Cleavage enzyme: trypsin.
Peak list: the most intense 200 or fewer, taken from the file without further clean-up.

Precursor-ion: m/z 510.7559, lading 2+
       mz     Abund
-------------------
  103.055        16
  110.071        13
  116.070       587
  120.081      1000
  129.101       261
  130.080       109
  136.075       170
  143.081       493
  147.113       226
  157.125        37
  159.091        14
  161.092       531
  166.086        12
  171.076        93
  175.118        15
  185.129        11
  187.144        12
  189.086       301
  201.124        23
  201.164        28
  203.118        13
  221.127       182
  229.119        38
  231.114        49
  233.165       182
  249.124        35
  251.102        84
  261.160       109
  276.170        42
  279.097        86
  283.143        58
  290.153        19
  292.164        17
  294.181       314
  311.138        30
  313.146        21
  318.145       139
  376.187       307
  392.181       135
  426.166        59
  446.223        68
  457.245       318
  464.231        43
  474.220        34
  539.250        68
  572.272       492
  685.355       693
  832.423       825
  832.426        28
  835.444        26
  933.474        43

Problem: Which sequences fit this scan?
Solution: STFLDYFK [98%]

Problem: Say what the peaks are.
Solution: 147.11 -> y1 | 294.18 -> y2 | 457.25 -> y3 | 572.27 -> y4 | 685.36 -> y5 | 832.42 -> y6 | 933.47 -> y7 | 189.09 -> b2 | 129.10 -> y1-18 | 276.17 -> y2-18 | 171.08 -> b2-18 | 318.15 -> b3-18 | 161.09 -> a2 | 201.12 -> int(LD-28) | 221.13 -> int(TF-28) | 229.12 -> int(LD) | 231.11 -> int(TF-18) | 233.17 -> int(FL-28) | 249.12 -> int(TF) | 251.10 -> int(DY-28) | 261.16 -> int(FL) | 279.10 -> int(DY) | 283.14 -> int(YF-28) | 311.14 -> int(YF) | 376.19 -> int(FLD) | 392.18 -> int(LDY) | 426.17 -> int(DYF) | 539.25 -> int(FLDY) | 120.08 -> F immonium | 136.08 -> Y immonium

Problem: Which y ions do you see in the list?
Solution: y1, y2, y3, y4, y5, y6 and y7.

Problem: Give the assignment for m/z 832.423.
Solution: m/z 832.423 is identified as y6, representing the last 6 residues (FLDYFK), charge 1+.